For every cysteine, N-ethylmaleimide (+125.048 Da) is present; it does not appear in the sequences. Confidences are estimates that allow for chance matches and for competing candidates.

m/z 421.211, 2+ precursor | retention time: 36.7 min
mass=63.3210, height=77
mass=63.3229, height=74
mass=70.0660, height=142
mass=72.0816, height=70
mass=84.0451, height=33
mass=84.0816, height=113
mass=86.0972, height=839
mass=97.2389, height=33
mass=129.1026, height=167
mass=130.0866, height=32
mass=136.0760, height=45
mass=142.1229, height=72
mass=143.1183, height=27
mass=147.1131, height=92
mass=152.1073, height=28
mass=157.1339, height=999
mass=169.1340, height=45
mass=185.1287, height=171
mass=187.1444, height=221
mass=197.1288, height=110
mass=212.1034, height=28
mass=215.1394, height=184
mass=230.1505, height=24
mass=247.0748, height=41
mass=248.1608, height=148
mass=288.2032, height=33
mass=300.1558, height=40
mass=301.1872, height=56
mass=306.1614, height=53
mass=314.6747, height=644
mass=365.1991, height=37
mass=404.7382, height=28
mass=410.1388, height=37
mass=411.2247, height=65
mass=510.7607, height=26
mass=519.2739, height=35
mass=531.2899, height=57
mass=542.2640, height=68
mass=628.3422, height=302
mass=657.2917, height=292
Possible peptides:
  AIDMYTK (confidence 99%)
Modifications: none
Molecular formula: C37H60N8O12S
Calculated mass: 840.4051 Da
Bond coverage: 5 of 6
Residues whose order the peaks leave open: A1-I2
Fragment assignments:
mass=63.3210, height=77 none
mass=63.3229, height=74 none
mass=70.0660, height=142 none
mass=72.0816, height=70 none
mass=84.0451, height=33 none
mass=84.0816, height=113 imm(K-NH3)
mass=86.0972, height=839 imm(L/I)
mass=97.2389, height=33 none
mass=129.1026, height=167 y(1)-H2O+
mass=130.0866, height=32 y(1)-NH3+
mass=136.0760, height=45 imm(Y)
mass=142.1229, height=72 none
mass=143.1183, height=27 none
mass=147.1131, height=92 y(1)+
mass=152.1073, height=28 none
mass=157.1339, height=999 a(2)+
mass=169.1340, height=45 none
mass=185.1287, height=171 b(2)+
mass=187.1444, height=221 none
mass=197.1288, height=110 none
mass=212.1034, height=28 none
mass=215.1394, height=184 none
mass=230.1505, height=24 y(2)-H2O+
mass=247.0748, height=41 int(DM)
mass=248.1608, height=148 y(2)+
mass=288.2032, height=33 none
mass=300.1558, height=40 b(3)+
mass=301.1872, height=56 none
mass=306.1614, height=53 none
mass=314.6747, height=644 none
mass=365.1991, height=37 none
mass=404.7382, height=28 none
mass=410.1388, height=37 int(DMY)
mass=411.2247, height=65 y(3)+
mass=510.7607, height=26 none
mass=519.2739, height=35 none
mass=531.2899, height=57 none
mass=542.2640, height=68 y(4)+
mass=628.3422, height=302 none
mass=657.2917, height=292 y(5)+

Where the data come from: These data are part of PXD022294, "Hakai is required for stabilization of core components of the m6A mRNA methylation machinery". The origin of the sample is Drosophila melanogaster. Experimental condition: strain: S2R+; material: cells; silac mix: Hakai knockdown (heavy) vs lacZ control knockdown (light), forward. The digesting enzyme was trypsin. Run on Q Exactive Plus, fragmented with HCD.